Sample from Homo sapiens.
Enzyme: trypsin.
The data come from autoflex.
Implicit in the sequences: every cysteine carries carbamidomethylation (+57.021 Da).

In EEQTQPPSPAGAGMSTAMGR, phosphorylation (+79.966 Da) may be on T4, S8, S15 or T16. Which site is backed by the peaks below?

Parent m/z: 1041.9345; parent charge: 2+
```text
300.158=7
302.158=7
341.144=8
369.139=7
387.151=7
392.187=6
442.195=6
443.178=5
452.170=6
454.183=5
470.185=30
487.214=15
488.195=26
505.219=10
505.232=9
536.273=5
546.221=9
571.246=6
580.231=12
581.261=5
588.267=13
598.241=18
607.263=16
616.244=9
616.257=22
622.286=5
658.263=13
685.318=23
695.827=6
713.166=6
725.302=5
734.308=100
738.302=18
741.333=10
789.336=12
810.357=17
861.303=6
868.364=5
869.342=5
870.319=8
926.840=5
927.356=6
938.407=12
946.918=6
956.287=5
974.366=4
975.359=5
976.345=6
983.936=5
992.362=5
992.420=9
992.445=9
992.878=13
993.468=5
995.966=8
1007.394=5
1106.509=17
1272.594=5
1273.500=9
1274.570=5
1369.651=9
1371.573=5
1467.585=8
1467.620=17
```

Evidence: b4 at 488.195, b5 at 616.257 and y15^2 at 734.308. Fits S8. Does not fit T4. The signal assigned to y11^2 at 505.232, y10 at 938.407 and y12 at 1106.509 is compatible with S8 and not with S15. Take y11^2 at 505.232, y10 at 938.407 and y12 at 1106.509: this evidence fits S8 and not T16. The answer is S8, corresponding to EEQTQPPS(ph)PAGAGMSTAMGR.

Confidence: very strong
Assignments: b3-H2O (369.139); b3 (387.151); b4-H2O (470.185); internal-EQTQ (487.214); b4 (488.195); y11^2 (505.232); y13-H3PO4^2 (588.267); b5-H2O (598.241); b5 (616.257); y6 (622.286); y15-H3PO4^2 (685.318); y15-H2O^2 (725.302); y15^2 (734.308); y16-H2O^2 (789.336); b7 (810.357); y10 (938.407); y11-NH3 (992.420); y12 (1106.509); y14-H3PO4 (1272.594); b12 (1273.500); y15-H3PO4 (1369.651); y15 (1467.620)